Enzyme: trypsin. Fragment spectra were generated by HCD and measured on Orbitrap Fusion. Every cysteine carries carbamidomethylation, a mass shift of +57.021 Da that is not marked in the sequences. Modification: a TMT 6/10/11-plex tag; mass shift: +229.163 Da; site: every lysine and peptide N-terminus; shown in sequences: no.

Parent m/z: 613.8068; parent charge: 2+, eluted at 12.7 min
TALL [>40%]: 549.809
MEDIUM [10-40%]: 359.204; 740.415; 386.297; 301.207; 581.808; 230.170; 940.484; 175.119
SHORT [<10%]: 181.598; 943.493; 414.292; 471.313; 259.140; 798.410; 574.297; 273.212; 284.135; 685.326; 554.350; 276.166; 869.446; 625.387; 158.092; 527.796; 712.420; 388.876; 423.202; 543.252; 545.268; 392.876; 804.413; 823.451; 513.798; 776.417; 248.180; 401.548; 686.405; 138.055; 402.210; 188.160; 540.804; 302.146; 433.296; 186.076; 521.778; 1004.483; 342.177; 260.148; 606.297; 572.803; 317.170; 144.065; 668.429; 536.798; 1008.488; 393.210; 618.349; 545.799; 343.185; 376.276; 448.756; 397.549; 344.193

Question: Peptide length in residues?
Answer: Length: 9 residues.

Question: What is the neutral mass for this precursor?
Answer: The value is 1225.599 Da, the product of (m/z − 1.00728) and 2.

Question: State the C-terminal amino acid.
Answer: The residue is arginine (R).

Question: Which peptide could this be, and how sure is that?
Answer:
  AIGM(+15.99)ADM(+15.99)TR: near certain, 99%

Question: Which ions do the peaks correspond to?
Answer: 359.20 [y3-CH4SO]; 740.42 [b6-CH4SO]; 386.30 [a2]; 301.21 [b1]; 581.81 [p-CH4SO++]; 230.17 [tag ion]; 175.12 [y1]; 414.29 [b2]; 471.31 [b3]; 259.14 [y2-NH3]; 273.21 [a1]; 554.35 [b4-CH4SO]; 276.17 [y2]; 625.39 [b5-CH4SO]; 158.09 [y1-NH3]; 423.20 [y3]; 545.27 [y5-CH4SO]; 804.41 [b6]; 776.42 [a6]; 618.35 [b4]

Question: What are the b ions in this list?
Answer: b1, b2, b3, b4 and b6.